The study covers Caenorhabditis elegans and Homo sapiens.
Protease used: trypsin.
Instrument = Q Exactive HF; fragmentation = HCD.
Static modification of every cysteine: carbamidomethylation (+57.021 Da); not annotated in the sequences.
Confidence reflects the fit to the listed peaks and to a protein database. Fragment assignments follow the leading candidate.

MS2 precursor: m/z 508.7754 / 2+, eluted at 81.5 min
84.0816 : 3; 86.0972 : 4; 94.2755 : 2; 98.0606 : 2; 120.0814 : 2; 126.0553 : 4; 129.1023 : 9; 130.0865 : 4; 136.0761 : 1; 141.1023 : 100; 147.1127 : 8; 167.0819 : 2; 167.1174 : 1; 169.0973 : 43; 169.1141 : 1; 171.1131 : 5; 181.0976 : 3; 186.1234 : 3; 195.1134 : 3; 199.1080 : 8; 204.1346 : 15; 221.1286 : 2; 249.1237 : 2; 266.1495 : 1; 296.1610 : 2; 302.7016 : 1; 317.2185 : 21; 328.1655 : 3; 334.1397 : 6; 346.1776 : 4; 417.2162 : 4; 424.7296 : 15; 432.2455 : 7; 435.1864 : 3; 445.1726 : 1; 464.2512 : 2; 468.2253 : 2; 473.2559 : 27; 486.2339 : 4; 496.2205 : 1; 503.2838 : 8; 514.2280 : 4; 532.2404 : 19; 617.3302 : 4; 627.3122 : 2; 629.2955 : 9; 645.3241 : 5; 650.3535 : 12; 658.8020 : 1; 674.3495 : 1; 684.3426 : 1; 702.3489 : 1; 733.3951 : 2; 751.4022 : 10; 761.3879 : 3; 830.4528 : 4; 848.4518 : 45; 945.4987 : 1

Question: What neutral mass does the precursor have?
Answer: The calculation (m/z − 1.00728) × 2 returns 1015.536 Da.

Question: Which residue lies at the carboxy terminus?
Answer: Lysine, i.e. K.

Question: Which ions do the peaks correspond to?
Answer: 147.1127 is y1; 204.1346 is y2; 317.2185 is y3; 432.2455 is y4; 503.2838 is y5; 650.3535 is y6; 751.4022 is y7; 848.4518 is y8; 424.7296 is y8²⁺; 945.4987 is y9; 473.2559 is y9²⁺; 169.0973 is b2; 266.1495 is b3; 129.1023 is y1-H2O; 130.0865 is y1-NH3; 186.1234 is y2-H2O; 733.3951 is y7-H2O; 464.2512 is y9-H2O²⁺; 141.1023 is a2; 167.1174 is internal PP-CO; 171.1131 is internal LG; 181.0976 is internal PT-H2O; 195.1134 is internal PP; 199.1080 is internal PT; 221.1286 is internal TF-CO; 249.1237 is internal TF; 296.1610 is internal PPT; 328.1655 is internal PTF-H2O; 334.1397 is internal FAD; 346.1776 is internal PTF; 417.2162 is internal PTFA; 435.1864 is internal TFAD; 532.2404 is internal PTFAD; 629.2955 is internal PPTFAD; 645.3241 is internal PTFADL; 84.0816 is K-NH3 immonium; 86.0972 is L/I immonium; 120.0814 is F immonium

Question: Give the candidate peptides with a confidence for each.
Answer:
  APPTFADLGK (prob. 99%)

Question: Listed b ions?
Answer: b2 and b3.